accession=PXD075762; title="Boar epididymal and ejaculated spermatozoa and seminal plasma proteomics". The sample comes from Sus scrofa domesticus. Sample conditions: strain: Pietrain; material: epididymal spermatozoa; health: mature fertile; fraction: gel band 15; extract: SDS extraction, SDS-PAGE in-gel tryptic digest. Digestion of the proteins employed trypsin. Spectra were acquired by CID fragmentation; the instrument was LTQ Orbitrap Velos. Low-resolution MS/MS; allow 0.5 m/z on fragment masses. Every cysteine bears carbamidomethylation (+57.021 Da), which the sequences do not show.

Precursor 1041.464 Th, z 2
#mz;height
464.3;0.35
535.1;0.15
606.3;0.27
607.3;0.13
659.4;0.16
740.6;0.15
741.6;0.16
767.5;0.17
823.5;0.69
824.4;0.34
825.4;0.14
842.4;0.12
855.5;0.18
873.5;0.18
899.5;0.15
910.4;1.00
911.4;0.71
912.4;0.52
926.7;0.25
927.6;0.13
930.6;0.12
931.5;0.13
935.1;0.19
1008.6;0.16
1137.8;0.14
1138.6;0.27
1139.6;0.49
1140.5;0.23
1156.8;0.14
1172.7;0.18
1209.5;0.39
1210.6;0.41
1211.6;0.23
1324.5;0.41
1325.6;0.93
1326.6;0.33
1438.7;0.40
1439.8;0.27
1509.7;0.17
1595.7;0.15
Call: TLASGGSALDAVESGCAACER
Posterior probability: 99%
Chemical formula: C81H136N26O34S2 | Calculated monoisotopic mass: 2080.9154 Da | Cleavages seen: 8 of 20 | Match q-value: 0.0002 | Stretches of unproven order: T1-G6, S7-L9, V12-E13, G15-C16, C19-R21
Assigned peaks: 464.3 -> y3; 606.3 -> y5; 607.3 -> y5 M+1; 740.6 -> b9-H2O; 823.5 -> y7; 824.4 -> y7 M+1; 855.5 -> y17²⁺ or b10-H2O; 873.5 -> b10; 910.4 -> y8; 911.4 -> y8 M+1; 1138.6 -> y10; 1172.7 -> b13; 1209.5 -> y11; 1324.5 -> y12; 1595.7 -> y15